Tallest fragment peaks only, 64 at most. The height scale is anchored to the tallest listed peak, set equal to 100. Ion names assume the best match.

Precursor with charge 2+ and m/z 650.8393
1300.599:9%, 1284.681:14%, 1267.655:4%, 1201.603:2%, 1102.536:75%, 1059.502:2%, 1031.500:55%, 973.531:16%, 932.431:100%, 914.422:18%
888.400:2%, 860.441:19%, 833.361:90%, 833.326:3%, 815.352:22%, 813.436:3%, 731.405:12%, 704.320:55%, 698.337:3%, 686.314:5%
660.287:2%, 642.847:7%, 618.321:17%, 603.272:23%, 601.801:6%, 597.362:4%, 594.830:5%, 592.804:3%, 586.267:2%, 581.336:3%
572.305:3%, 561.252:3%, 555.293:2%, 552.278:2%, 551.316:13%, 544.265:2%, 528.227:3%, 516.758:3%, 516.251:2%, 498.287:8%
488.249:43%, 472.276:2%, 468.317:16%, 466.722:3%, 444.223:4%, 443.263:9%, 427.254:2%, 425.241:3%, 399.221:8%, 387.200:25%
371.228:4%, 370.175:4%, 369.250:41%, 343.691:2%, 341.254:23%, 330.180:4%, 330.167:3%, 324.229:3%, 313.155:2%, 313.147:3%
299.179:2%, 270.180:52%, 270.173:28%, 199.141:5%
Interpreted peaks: 199.141: b2; 270.180: b3; 330.167: internal VET; 341.254: a4; 369.250: b4; 370.175: y3-NH3; 387.200: y3; 399.221: internal AVVE; 466.722: y8++; 468.317: b5; 488.249: y4; 516.251: y9++; 516.758: y9++ 13C; 597.362: b6; 603.272: y5; 686.314: y6-H2O; 704.320: y6; 813.436: b8; 815.352: y7-H2O; 833.361: y7; 914.422: y8-H2O; 932.431: y8; 1031.500: y9; 1102.536: y10; 1201.603: y11
Proposed peptide: VVAVVETDTPDR
Probability: 99%
Other candidates: none
Formula: C55H93N15O21 | Theoretical neutral mass: 1299.6670 Da | Explained intensity: 74% | Backbone bonds with an ion: 9 of 11 | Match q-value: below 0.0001 | From protein: Succinyl-CoA:coenzyme A transferase (CCNA_03840, A0A0H3CG62) | Residues: 227-238 | Neutral mass: 1299.664 Da | Residues whose order the peaks leave open: P10-R12

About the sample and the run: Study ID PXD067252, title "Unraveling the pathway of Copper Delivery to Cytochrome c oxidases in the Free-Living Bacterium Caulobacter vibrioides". Taxonomy: Caulobacter vibrioides NA1000. Sample conditions: strain: NA1000; material: whole cells. enzyme=trypsin. MS instrument: timsTOF Pro.